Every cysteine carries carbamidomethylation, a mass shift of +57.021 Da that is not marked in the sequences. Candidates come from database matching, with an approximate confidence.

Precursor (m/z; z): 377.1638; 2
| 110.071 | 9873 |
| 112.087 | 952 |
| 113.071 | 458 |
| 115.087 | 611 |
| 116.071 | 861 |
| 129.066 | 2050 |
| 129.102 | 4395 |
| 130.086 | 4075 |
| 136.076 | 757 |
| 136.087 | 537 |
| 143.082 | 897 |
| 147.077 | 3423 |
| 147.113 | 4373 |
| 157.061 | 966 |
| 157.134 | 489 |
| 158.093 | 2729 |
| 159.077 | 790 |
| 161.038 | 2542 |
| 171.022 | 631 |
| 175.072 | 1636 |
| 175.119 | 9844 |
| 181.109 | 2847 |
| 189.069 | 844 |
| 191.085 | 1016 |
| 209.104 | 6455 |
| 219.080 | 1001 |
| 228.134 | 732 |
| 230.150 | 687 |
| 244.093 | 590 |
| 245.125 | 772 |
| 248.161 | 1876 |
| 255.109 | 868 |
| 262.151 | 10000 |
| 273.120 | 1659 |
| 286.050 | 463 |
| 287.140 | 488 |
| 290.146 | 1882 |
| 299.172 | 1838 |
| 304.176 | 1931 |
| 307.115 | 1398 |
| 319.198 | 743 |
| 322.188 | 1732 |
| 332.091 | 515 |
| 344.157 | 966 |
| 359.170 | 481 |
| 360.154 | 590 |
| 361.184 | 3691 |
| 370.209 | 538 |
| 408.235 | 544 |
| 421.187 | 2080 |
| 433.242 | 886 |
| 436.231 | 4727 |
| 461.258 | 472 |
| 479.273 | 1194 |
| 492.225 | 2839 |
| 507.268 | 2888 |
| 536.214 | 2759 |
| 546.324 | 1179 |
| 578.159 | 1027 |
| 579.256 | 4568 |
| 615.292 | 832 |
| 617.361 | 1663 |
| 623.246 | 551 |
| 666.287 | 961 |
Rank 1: SSSMADR [99%]
PTMs: none
Chemical formula: C27H48N10O13S
Monoisotopic mass: 752.3123 Da
Mass error: +1.0 ppm
Bond coverage: 6 of 6
Source protein: BAG family molecular chaperone regulator 2 (BAG2, O95816)
Residues: 18-24
Organism: Homo sapiens
Precursor neutral mass: 752.313 Da
Order not fixed by the main ion series: none
Ion assignments:
- 175.119: y1
- 290.146: y2
- 361.184: y3
- 492.225: y4
- 579.256: y5
- 666.287: y6
- 175.072: b2
- 158.093: y1-NH3
- 273.120: y2-NH3
- 344.157: y3-NH3
- 157.061: b2-H2O
- 244.093: b3-H2O
- 147.077: a2
- 112.087: immonium R-NH3

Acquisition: Source species: Homo sapiens. Conditions of this sample: strain: HEK293T; material: cells; genotype: control vector; treatment: control (empty vector); extract: anti-Flag immunoprecipitation. The sample was digested using trypsin. For these measurements the instrument was Orbitrap Fusion Lumos and fragmentation was done by HCD.